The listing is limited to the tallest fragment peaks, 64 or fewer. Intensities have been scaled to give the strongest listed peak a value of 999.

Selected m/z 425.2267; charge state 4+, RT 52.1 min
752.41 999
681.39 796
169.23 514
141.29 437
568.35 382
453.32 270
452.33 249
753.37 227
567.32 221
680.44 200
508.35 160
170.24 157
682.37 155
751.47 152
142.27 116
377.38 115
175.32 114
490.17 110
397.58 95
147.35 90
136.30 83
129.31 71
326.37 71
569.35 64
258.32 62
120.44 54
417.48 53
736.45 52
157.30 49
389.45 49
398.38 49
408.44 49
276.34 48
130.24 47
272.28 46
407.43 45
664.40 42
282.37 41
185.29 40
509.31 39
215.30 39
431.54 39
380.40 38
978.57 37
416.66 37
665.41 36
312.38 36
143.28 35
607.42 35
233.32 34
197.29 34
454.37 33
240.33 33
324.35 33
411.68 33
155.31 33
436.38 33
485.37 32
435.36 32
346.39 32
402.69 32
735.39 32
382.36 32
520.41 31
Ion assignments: 147.35 [y1 +K], 276.34 [y2 +E], 377.38 [y3 +T], 508.35 [y4 +M], 607.42 [y5 +V], 389.45 [y7(2+) +GL], 452.33 [b4], 978.57 [b9], 490.17 [b9(2+)], 240.33 [b2-H2O], 435.36 [b4-NH3], 509.31 [y4 13C]
Possible peptides:
#1 EKGHEQLVGLVMTEK [confident]
PTMs: none
Backbone bonds with an ion: 8 of 14
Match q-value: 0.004
Order not fixed by the main ion series: E1-H4, E5-V8

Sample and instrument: Species of origin: Salmonella phage SPN3US. Sample conditions: material: cells; medium: M9CA medium with glucose. The enzyme used for digestion was trypsin. For these measurements the instrument was Orbitrap Fusion Lumos. Fragments were measured at unit resolution, so match them within 0.5 m/z.